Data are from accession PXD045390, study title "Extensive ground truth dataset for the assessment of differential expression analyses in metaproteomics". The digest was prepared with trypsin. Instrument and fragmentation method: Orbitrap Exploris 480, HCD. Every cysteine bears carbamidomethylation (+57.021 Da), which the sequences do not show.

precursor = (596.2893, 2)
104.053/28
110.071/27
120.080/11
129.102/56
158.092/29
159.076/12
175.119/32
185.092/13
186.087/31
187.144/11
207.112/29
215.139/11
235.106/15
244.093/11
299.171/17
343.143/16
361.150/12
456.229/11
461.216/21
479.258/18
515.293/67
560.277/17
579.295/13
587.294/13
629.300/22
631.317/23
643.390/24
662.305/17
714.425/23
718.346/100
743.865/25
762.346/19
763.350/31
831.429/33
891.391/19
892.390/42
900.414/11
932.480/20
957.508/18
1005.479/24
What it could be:
#1 AGMTISAVGNDR (confidence 90%)
Modifications: none
Calculated monoisotopic mass: 1190.5714 Da
Cleavages seen: 6 of 11
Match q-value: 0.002
Precursor neutral mass: 1190.564 Da
Identified fragments: 175.119 (y1), 560.277 (y5), 631.317 (y6), 718.346 (y7), 831.429 (y8), 932.480 (y9), 361.150 (b4), 158.092 (y1-NH3), 343.143 (b4-H2O), 456.229 (b5-H2O), 587.294 (precursor-H2O++), 104.053 (immonium M)